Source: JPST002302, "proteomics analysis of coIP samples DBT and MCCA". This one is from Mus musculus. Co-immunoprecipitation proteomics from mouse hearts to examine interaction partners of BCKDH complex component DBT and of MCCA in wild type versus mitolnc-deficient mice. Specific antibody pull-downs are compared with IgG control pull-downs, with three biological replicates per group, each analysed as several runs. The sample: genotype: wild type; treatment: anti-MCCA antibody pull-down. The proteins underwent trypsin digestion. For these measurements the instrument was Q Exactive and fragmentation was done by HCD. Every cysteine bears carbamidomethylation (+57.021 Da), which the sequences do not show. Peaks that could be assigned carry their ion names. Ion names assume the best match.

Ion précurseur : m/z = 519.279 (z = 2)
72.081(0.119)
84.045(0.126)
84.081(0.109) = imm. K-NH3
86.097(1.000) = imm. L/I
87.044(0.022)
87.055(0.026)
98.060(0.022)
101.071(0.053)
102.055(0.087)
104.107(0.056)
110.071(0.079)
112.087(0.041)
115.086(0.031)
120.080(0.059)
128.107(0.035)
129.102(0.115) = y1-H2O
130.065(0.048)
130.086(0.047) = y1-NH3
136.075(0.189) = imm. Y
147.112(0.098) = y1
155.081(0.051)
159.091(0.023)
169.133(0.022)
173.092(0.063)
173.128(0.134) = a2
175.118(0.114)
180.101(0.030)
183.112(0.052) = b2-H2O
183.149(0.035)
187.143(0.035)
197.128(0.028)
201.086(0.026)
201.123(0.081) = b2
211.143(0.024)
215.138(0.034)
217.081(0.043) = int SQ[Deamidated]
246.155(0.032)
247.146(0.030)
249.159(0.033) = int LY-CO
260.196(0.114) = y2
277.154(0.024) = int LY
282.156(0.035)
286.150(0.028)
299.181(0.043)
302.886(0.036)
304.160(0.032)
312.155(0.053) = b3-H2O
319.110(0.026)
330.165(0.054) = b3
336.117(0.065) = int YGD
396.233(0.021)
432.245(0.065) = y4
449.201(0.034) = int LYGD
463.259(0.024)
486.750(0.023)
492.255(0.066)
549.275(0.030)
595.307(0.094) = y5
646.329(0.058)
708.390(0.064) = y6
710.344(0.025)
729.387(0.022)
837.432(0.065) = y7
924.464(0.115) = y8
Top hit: ISQ[Deamidated]LYGDLK - 99%
Explained intensity: 59%; Bond coverage: 7 of 8; Source protein: Succinate dehydrogenase [ubiquinone] flavoprotein subunit, mitochondrial (Sdha, Q8K2B3); Protein's organism: Mus musculus; Order not shown by the fragments: G6-D7